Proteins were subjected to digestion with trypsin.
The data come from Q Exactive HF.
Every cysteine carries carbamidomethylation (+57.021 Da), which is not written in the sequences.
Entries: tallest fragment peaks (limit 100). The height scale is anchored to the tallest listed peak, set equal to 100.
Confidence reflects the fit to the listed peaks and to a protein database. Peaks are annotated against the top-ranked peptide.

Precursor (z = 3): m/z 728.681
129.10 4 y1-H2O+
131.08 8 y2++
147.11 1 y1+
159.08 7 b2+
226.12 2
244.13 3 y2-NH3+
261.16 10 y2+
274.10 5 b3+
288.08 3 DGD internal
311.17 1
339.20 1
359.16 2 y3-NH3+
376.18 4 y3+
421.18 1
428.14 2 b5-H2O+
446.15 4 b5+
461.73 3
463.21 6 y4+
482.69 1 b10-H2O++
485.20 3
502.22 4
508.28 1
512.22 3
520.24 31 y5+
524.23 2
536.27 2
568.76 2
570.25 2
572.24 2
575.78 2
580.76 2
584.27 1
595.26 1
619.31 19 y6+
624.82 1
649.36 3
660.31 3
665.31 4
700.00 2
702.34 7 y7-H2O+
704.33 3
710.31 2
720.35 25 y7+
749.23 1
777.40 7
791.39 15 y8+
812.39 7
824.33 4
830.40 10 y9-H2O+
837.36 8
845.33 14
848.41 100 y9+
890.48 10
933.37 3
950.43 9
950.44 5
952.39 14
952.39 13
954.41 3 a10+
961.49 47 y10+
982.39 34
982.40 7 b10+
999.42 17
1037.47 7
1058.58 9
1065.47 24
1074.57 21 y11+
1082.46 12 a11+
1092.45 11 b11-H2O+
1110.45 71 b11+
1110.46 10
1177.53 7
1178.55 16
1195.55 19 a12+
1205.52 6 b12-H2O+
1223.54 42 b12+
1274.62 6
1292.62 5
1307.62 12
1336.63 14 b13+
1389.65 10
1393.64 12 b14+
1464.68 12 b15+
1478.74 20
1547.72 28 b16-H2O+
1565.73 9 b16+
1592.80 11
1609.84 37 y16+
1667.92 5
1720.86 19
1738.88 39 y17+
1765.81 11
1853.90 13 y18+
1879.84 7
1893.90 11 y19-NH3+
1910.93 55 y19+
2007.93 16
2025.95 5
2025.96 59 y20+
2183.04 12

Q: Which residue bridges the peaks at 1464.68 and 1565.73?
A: The gap amounts to 101.05; the matching residue is threonine (T) at residue mass 101.05.

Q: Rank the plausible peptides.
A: SADGDEGGRHQLIGATVGSDNK
Confidence: 99%
Runners-up: none

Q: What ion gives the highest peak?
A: Ion: y9+. m/z: 848.41. Corresponds to the last 9 residues (GATVGSDNK), charge 1+.

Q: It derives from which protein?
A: Oxygen-evolving enhancer protein 2, chloroplastic (PSBP, P11471), residues 193 to 214.